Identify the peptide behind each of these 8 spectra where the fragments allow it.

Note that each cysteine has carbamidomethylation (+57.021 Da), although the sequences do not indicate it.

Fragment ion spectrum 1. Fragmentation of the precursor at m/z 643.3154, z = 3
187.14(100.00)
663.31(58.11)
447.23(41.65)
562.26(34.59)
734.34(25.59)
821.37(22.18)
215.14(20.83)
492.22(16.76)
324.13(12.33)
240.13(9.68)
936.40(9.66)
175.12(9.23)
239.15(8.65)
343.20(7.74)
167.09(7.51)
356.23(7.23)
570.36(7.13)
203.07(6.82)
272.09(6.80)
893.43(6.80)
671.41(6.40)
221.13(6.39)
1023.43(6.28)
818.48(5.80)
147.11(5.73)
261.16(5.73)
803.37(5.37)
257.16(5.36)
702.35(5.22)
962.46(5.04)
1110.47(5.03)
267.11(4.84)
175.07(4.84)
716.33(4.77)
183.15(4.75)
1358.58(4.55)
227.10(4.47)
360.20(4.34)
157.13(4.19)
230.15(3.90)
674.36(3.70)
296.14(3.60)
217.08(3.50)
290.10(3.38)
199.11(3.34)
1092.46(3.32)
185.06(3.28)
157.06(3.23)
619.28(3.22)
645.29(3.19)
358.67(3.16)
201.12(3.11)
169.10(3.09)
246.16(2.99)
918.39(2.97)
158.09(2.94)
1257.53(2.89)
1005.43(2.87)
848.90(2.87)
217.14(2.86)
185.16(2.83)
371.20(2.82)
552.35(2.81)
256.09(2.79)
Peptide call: TIQKVTFSSDSATDSNAR - very strong
Calculated mass: 1926.9283 Da | Precursor error: -2.0 ppm | Neutral mass: 1926.924 Da | Residues the ladder does not order: T1-I2, K4-V5
Identified fragments:
187.14: a2
663.31: y6
447.23: y4
562.26: y5
734.34: y7
821.37: y8
215.14: b2
936.40: y9
175.12: y1
343.20: b3
356.23: int QKV
570.36: b5
203.07: int SD
272.09: int SSD-H2O
671.41: b6
1023.43: y10
818.48: b7
803.37: y8-H2O
257.16: int QK
1110.47: y11
175.07: int SS
716.33: y7-H2O
1358.58: y13
360.20: y3
217.08: int TD
290.10: int SSD
1092.46: y11-H2O
185.06: int SD-H2O
157.06: int SS-H2O
645.29: y6-H2O
358.67: y7-H2O++
201.12: int VT
246.16: y2
918.39: y9-H2O
158.09: y1-NH3
1257.53: y12
1005.43: y10-H2O
848.90: y16-NH3++
552.35: b5-H2O

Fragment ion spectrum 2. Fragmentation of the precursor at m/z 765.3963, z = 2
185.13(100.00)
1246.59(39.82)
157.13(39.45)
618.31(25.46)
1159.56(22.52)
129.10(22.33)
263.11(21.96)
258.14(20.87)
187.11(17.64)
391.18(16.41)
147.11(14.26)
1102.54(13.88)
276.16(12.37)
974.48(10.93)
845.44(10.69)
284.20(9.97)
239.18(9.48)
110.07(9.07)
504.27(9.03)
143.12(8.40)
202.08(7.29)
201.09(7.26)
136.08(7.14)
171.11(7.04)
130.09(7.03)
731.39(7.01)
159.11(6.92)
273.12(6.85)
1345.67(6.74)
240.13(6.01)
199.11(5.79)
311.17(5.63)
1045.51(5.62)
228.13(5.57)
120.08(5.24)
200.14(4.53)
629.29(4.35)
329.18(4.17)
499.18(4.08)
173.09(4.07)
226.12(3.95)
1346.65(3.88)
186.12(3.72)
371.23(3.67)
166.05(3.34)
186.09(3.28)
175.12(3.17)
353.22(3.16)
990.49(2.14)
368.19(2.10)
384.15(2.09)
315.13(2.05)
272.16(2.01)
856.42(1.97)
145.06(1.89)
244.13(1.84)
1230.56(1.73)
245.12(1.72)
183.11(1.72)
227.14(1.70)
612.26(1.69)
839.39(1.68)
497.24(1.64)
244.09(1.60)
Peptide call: LAVSGGAENINLDEK - very strong
Calculated mass: 1528.7733 Da | Precursor error: +3.1 ppm | Neutral mass: 1528.778 Da | Residues the ladder does not order: L1-A2
Identified fragments:
185.13: b2
1246.59: y12
157.13: a2
618.31: y5
1159.56: y11
129.10: y1-H2O
258.14: y2-H2O
187.11: int VS
391.18: y3
147.11: y1
1102.54: y10
276.16: y2
974.48: y8
845.44: y7
284.20: b3
504.27: y4
143.12: int AV-CO
202.08: int SGG
201.09: int AE
171.11: int AV
130.09: y1-NH3
731.39: y6
159.11: int VS-CO
273.12: int SGGA
1345.67: y13
1045.51: y9
228.13: int NI
200.14: int NI-CO
173.09: int AE-CO
226.12: int VSG-H2O
371.23: b4
186.09: int GGA
353.22: b4-H2O
315.13: int AEN
145.06: int SG
244.13: int VSG
244.09: int EN

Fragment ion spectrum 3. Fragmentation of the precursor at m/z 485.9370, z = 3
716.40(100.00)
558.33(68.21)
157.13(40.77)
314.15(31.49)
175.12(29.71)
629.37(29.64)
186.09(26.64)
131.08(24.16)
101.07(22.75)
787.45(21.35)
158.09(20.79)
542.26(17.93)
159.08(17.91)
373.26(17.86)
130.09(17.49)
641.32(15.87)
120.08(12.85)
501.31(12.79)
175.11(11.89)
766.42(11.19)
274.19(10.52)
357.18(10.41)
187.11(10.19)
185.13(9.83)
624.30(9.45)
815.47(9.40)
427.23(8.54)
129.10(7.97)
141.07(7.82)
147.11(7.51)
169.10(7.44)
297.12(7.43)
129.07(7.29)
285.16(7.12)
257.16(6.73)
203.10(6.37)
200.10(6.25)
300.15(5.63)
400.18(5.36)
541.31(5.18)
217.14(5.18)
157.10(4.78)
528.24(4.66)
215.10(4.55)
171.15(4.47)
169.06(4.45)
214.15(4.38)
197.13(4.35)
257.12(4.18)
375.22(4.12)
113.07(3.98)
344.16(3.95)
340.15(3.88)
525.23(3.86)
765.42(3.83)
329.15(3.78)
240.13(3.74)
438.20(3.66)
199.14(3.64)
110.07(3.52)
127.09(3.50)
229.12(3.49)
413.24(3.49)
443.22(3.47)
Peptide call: NAQIDVVSAGQVVR - very strong
Calculated mass: 1454.7841 Da | Precursor error: +3.5 ppm | Neutral mass: 1454.789 Da | Residues the ladder does not order: N1-A2
Identified fragments:
716.40: y7
558.33: y5
314.15: b3
175.12: y1
629.37: y6
186.09: b2
131.08: int SA-CO
101.07: Q immonium
158.09: a2
542.26: b5
159.08: int SA
373.26: y3
641.32: b6
501.31: y4
274.19: y2
357.18: int QID
187.11: int VS
624.30: b6-NH3
815.47: y8
427.23: b4
141.07: int SA-H2O
169.10: int VS-H2O
297.12: b3-NH3
129.07: int AG
285.16: int GQV
257.16: y2-NH3
200.10: int AQ
541.31: y5-NH3
215.10: int DV
171.15: int VV-CO
169.06: b2-NH3
257.12: int AGQ
344.16: int SAGQ
525.23: b5-NH3
199.14: int VV
229.12: int ID

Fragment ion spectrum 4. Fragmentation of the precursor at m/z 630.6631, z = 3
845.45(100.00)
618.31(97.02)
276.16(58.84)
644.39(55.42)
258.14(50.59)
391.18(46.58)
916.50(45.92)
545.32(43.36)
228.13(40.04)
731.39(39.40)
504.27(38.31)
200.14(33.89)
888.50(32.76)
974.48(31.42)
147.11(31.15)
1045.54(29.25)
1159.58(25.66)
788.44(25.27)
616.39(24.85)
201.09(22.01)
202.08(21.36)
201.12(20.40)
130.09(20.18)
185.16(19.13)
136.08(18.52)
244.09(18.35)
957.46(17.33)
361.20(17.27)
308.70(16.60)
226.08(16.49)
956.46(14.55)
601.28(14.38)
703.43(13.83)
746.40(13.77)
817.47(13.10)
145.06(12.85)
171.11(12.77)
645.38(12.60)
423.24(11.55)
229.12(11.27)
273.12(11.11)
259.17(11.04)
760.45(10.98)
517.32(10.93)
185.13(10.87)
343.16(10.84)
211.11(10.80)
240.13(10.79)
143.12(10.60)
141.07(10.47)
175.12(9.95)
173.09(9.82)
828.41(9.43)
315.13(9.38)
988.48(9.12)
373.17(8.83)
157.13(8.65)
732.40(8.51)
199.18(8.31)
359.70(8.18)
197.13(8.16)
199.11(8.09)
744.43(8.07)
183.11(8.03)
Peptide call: GFRLAVSGGAENINLDEK - very strong
Calculated mass: 1888.9643 Da | Precursor error: +1.7 ppm | Neutral mass: 1888.967 Da | Residues the ladder does not order: G1-R3, L4-A5, S7-G8
Identified fragments:
618.31: y5
276.16: y2
644.39: b6
258.14: y2-H2O
391.18: y3
916.50: b10
545.32: b5
228.13: int NI
731.39: y6
504.27: y4
200.14: int NI-CO
888.50: a10
974.48: y8
147.11: y1
1045.54: b11
1159.58: b12
788.44: b8
616.39: a6
201.09: int AE
202.08: int SGG
201.12: int LD-CO
130.09: y1-NH3
244.09: int EN
957.46: y8-NH3
361.20: b3
226.08: int EN-H2O
601.28: y5-NH3
145.06: int SG
171.11: int AV
423.24: b9++
229.12: int LD
273.12: int SGGA
760.45: a8
517.32: a5
185.13: int LA
343.16: int NLD
143.12: int AV-CO
173.09: int AE-CO
828.41: y7-NH3
315.13: int AEN
373.17: y3-H2O
157.13: int LA-CO

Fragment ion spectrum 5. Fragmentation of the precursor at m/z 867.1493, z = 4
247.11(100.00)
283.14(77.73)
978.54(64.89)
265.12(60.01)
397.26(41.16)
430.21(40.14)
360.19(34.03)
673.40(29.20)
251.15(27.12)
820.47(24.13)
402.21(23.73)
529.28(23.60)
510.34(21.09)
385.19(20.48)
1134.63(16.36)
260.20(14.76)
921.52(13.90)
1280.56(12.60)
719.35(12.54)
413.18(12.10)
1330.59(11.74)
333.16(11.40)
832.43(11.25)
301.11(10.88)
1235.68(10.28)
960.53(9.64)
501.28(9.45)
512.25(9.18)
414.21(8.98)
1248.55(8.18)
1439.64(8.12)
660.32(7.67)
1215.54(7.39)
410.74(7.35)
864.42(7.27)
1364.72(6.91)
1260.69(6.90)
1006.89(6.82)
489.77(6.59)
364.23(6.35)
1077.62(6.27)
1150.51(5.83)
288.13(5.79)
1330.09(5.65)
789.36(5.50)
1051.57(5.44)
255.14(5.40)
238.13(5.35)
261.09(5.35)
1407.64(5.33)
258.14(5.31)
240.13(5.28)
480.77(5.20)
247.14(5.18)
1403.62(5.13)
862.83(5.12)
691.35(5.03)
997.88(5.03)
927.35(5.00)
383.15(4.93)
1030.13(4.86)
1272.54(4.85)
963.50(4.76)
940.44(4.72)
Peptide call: YTIPNAFVMEYEEHM(ox)DDETGVGTFYLHIK - moderate / YTIPNAFVM(ox)EYEEHMDDETGVGTFYLHIK - very weak
The peaks do not settle the modification site.
Neutral mass: 3464.568 Da
Identified fragments for the leading candidate:
247.11: b2-H2O
283.14: int PNA
978.54: y8
265.12: b2
397.26: y3
430.21: int PNAF
360.19: b3-H2O
673.40: y5
251.15: int LH
820.47: y6
529.28: int PNAFV
510.34: y4
1134.63: y10
260.20: y2
921.52: y7
1280.56: y21++
1330.59: y22++ isotope
333.16: int NAF
1235.68: y11
960.53: y8-H2O
414.21: int YLH
1248.55: y21-CH4SO++
660.32: int PNAFVM
410.74: y6++
1364.72: y12
489.77: y8++
364.23: int LHI
1077.62: y9
1150.51: y19++
1330.09: y22++
261.09: int ME
258.14: int TGV
240.13: int TGV-H2O
480.77: y8-H2O++
247.14: int FV
1403.62: y23++
1030.13: y26+++

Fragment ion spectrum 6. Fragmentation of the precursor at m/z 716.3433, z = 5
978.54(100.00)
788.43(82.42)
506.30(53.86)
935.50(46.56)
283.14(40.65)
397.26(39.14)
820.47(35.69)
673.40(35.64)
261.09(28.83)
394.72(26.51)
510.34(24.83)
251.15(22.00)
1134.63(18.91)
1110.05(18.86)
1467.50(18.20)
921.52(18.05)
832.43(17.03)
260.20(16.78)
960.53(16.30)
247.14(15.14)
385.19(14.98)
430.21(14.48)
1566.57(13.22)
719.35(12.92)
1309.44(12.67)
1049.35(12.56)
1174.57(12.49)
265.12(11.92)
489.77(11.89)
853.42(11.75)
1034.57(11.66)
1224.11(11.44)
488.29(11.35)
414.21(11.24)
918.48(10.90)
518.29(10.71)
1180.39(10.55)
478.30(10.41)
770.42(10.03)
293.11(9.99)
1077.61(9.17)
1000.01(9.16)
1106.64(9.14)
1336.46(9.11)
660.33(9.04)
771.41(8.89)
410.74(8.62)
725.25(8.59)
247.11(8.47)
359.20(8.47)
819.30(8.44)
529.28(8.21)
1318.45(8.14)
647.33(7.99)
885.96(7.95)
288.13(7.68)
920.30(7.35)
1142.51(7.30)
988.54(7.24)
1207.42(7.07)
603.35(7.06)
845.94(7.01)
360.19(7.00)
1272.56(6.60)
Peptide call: KYTIPNAFVMEYEEHMDDETGVGTFYLHIK - very strong
Calculated mass: 3576.6581 Da | Precursor error: +6.1 ppm | Neutral mass: 3576.680 Da | Residues the ladder does not order: K1-I4, M10-E11, Y12-T20, I29-K30
Identified fragments:
978.54: y8
788.43: b7
506.30: b4
935.50: b8
283.14: int PNA
397.26: y3
820.47: y6
673.40: y5
261.09: int ME
394.72: b7++
510.34: y4
251.15: int LH
1134.63: y10
921.52: y7
260.20: y2
960.53: y8-H2O
247.14: int FV
430.21: int PNAF
265.12: int YT
489.77: y8++
1034.57: b9
488.29: b4-H2O
414.21: int YLH
918.48: b8-NH3
478.30: a4
770.42: b7-H2O
293.11: int EY
1077.61: y9
410.74: y6++
247.11: int YT-H2O
359.20: b6++
529.28: int PNAFV
1142.51: y19++
603.35: b5
1272.56: y21++

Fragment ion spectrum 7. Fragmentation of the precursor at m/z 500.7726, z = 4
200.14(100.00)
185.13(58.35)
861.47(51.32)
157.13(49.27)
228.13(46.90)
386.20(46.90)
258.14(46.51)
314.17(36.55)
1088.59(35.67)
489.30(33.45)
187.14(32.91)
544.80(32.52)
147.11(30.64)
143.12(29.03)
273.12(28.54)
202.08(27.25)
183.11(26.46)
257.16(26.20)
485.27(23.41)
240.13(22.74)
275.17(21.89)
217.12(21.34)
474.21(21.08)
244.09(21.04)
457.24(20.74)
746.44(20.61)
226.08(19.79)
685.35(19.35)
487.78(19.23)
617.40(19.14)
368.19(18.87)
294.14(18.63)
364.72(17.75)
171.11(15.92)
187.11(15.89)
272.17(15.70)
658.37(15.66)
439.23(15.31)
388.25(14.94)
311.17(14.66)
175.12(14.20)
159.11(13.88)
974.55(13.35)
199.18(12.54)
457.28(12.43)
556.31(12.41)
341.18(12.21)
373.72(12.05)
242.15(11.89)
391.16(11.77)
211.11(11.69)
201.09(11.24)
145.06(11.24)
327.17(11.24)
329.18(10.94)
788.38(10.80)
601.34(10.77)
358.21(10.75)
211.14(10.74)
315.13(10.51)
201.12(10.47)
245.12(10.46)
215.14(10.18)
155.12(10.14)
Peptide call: LAVSGGAENINLDEKTIQK - very strong
Calculated mass: 1999.0586 Da | Precursor error: +1.4 ppm | Neutral mass: 1999.061 Da | Residues the ladder does not order: L1-A2, V3-G6
Identified fragments:
185.13: b2
861.47: y7
157.13: a2
258.14: y2-NH3
1088.59: y9
489.30: y4
544.80: y9++
147.11: y1
273.12: int SGGA
202.08: int SGG
257.16: y2-H2O
485.27: b6
275.17: y2
746.44: y6
685.35: b8
487.78: y8++
617.40: y5
364.72: y6-H2O++
658.37: y11++
388.25: y3
974.55: y8
457.28: a6
556.31: b7
373.72: y6++
601.34: y10++
315.13: int AEN

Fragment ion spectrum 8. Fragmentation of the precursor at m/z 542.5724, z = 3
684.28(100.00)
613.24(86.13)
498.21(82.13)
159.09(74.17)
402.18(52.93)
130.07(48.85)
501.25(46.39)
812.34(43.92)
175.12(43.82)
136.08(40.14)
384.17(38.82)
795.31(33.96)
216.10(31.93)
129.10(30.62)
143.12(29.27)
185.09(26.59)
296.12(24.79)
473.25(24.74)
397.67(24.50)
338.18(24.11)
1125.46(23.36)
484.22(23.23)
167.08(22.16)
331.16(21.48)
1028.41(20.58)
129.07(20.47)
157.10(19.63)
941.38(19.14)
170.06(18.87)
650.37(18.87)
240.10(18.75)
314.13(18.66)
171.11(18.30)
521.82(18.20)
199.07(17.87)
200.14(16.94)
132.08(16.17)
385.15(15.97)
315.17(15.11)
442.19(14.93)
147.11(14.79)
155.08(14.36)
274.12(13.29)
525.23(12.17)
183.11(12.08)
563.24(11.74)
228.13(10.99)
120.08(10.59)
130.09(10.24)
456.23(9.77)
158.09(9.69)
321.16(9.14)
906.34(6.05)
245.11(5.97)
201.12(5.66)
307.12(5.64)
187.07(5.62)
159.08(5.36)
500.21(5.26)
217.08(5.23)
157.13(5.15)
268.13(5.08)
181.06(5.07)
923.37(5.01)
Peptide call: WSQVPSEQADCYR - very strong
Calculated mass: 1624.6940 Da | Precursor error: +0.8 ppm | Neutral mass: 1624.695 Da | Residues the ladder does not order: W1-S2
Identified fragments:
684.28: y5
613.24: y4
498.21: y3
159.09: W immonium
402.18: b3
501.25: b4
812.34: y6
175.12: y1
136.08: Y immonium
384.17: b3-H2O
795.31: y6-NH3
216.10: int SQ
185.09: int PS
296.12: int PSE-H2O
473.25: a4
397.67: y6-H2O++
338.18: y2
1125.46: y9
484.22: b4-NH3
167.08: int PS-H2O
1028.41: y8
157.10: int PS-CO
941.38: y7
314.13: int PSE
199.07: int SE-H2O
200.14: int QV-CO
385.15: b3-NH3
315.17: int SQV
442.19: int PSEQ
274.12: b2
563.24: y9++
228.13: int QV
158.09: y1-NH3
321.16: y2-NH3
307.12: y4++
187.07: int AD
159.08: int AD-CO
217.08: int SE
923.37: y7-H2O

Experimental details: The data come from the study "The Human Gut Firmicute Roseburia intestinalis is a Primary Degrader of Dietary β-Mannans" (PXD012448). The origin of the sample is Roseburia intestinalis L1-82. Proteolysis was carried out with trypsin. Peptides were fragmented with HCD and the spectra were recorded on Q Exactive.